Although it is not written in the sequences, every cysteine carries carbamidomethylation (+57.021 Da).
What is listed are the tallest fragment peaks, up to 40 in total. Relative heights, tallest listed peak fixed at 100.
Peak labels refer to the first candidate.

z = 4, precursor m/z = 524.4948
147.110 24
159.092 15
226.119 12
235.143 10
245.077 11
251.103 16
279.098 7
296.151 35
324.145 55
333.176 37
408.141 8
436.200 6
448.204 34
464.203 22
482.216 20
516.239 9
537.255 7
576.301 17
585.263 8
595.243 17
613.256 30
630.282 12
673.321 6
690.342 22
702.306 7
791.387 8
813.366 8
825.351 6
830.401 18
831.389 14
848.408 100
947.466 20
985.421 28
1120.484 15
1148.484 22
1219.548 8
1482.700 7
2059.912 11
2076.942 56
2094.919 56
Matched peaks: 147.110 -> y1 +K; 333.176 -> y3 +GE; 448.204 -> y4 +D; 576.301 -> y5 +K; 690.342 -> y6 +N; 791.387 -> y7 +T; 848.408 -> y8 +G; 947.466 -> y9 +V; 1482.700 -> y13; 324.145 -> b2 +HW; 482.216 -> b4 +GT; 613.256 -> b5 +M; 985.421 -> b8 +KED; 1148.484 -> b9 +Y; 673.321 -> y6-NH3; 830.401 -> y8-H2O; 831.389 -> y8-NH3; 464.203 -> b4-H2O; 595.243 -> b5-H2O; 296.151 -> a2; 585.263 -> a5; 1120.484 -> a9; 245.077 -> internal ED; 251.103 -> internal DY-CO; 279.098 -> internal DY; 408.141 -> internal EDY; 159.092 -> imm(W)
Possible sequences:
1. HWGTMKEDYVGTNKDGEK, probability 0.99
Modified residues: none
Cleavages seen: 12 of 17
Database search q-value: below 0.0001
Source protein: Pathogen-related protein (SMACR_04517, A0A8S8ZL41)
Residues: 175-192
Stretches of unproven order: H1-W2, G3-T4, K6-D8, G16-E17

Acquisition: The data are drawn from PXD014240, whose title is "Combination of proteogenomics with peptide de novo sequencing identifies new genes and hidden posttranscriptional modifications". Biological source: Sordaria macrospora. Sample details: strain: R19027 (wild type); genotype: wild type; genome: PRJNA391581; material: mycelium; time: 7 days; medium: BMM liquid medium; method: trypsin digestion, pH 8. The peptides come from proteins digested with trypsin.